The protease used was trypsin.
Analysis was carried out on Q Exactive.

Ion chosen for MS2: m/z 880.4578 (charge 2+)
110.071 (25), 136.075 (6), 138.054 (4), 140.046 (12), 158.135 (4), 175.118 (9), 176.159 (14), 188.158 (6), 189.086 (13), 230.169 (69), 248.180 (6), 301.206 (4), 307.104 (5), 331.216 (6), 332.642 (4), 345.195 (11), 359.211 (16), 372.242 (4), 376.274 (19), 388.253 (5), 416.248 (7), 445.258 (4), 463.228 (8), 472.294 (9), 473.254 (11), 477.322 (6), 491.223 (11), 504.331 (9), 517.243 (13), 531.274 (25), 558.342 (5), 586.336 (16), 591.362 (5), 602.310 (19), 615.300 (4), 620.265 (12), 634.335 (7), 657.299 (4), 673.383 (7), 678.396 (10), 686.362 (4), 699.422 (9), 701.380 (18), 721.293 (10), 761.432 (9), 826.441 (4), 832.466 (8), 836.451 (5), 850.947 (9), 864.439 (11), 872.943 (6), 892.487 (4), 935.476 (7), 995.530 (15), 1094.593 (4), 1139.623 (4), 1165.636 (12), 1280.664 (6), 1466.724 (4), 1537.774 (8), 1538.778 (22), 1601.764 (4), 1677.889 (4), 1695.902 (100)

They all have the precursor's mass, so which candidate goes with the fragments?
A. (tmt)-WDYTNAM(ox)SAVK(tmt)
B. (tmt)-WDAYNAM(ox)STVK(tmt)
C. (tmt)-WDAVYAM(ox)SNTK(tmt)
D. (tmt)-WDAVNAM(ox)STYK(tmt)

C, (tmt)-WDAVYAM(ox)SNTK(tmt). Matching the b and y ions to the spectrum gives 3 for A, 5 for B, 10 for C and 6 for D.

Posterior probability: 99%
Explained peaks:
* 230.169 = intact tag
* 531.274 = b2
* 602.310 = b3
* 376.274 = y1
* 701.380 = b4
* 995.530 = y7-CH4SO
* 1165.636 = y9-CH4SO
* 864.439 = b5
* 678.396 = y4
* 761.432 = y5-CH4SO
* 832.466 = y6-CH4SO
* 935.476 = b6
* 416.248 = b1
* 673.383 = a4
* 136.075 = immonium Y
* 477.322 = y2
* 1280.664 = y10-CH4SO
* 591.362 = y3
* 388.253 = a1
* 836.451 = a5
* 1094.593 = y8-CH4SO